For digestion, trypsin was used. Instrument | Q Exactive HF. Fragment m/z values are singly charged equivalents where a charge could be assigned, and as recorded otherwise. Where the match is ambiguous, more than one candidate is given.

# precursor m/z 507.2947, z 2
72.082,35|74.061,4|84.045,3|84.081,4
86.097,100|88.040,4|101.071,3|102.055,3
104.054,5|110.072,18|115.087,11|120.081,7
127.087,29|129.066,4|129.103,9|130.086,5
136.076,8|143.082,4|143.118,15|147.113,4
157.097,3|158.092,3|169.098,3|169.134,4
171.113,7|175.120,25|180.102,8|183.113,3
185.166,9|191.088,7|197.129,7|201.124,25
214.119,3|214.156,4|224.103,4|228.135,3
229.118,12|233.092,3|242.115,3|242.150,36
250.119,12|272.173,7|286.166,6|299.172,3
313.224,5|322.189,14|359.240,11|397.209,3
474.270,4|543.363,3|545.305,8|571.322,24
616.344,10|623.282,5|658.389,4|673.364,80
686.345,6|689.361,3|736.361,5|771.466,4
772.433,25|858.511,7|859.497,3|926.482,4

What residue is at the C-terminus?
Arginine, symbol R.

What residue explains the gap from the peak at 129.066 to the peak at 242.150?
A difference of 113.084 is observed; it matches leucine or isoleucine (L/I), residue mass 113.084.

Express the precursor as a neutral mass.
Result 1012.575 Da; calc: (m/z − 1.00728) × 2.

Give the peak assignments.
175.120 = y1, 359.240 = y3, 474.270 = y4, 545.305 = y5, 616.344 = y6, 673.364 = y7, 772.433 = y8, 129.066 = b2, 242.150 = b3, 158.092 = y1-NH3, 101.071 = a2, 214.156 = a3, 115.087 = int AA-CO, 129.103 = int VG-CO, 143.082 = int AA, 143.118 = int GL-CO, 157.097 = int VG, 171.113 = int GL, 201.124 = int DL-CO, 228.135 = int VGA, 229.118 = int DL, 299.172 = int VGAA, 72.082 = imm V, 86.097 = imm L/I, 88.040 = imm D

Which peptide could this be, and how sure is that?
AGLVGAADLAR
Conf.: 90%
Lower-ranked matches: QLVQFGPPK [5%]

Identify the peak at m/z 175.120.
That's y1 at m/z 175.120, in other words the last residue (R), charge 1+.

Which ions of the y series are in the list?
y1, y3, y4, y5, y6, y7 and y8.